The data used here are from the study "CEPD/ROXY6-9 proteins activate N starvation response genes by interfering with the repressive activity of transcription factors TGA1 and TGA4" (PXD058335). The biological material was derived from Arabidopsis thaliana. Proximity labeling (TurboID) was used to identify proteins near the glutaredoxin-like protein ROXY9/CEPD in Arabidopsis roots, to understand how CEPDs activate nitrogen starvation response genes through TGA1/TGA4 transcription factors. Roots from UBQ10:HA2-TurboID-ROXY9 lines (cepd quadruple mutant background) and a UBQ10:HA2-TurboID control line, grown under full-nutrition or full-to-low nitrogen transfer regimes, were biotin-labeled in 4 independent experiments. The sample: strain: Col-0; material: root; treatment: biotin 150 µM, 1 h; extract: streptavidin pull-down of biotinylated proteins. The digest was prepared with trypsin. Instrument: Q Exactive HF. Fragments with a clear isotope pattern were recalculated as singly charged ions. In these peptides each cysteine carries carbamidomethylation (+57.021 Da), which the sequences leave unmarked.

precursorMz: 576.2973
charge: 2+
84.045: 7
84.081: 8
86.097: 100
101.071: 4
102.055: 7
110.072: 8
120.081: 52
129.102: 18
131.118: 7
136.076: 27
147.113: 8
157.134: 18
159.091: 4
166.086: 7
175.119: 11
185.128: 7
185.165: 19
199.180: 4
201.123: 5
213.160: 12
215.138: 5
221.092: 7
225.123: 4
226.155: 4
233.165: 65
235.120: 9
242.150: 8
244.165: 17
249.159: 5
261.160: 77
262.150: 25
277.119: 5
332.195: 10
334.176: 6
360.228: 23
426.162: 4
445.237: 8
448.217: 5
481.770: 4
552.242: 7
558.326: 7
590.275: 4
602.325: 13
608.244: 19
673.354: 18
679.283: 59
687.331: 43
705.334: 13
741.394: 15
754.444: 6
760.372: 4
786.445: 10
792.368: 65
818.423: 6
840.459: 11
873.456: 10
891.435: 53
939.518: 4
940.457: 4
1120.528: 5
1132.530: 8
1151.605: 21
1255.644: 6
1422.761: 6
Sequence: FLVIACADSR [very high]
Mods: only the fixed ones | Theoretical neutral mass: 1150.5805 Da | Mass error: -0.4 ppm | Matched intensity: 59% | Backbone bonds with an ion: 7 of 9 | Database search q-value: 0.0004 | Residues whose order the peaks leave open: F1-L2, A7-D8
Identified fragments: 86.10 is imm. L/I, 120.08 is imm. F, 157.13 is internal-IA-CO, 175.12 is y1, 185.13 is internal-IA, 185.17 is internal-LV-CO, 213.16 is internal-LV, 233.17 is a2, 261.16 is b2, 262.15 is y2, 360.23 is b3, 448.22 is y4, 608.24 is y5, 679.28 is y6, 792.37 is y7, 891.44 is y8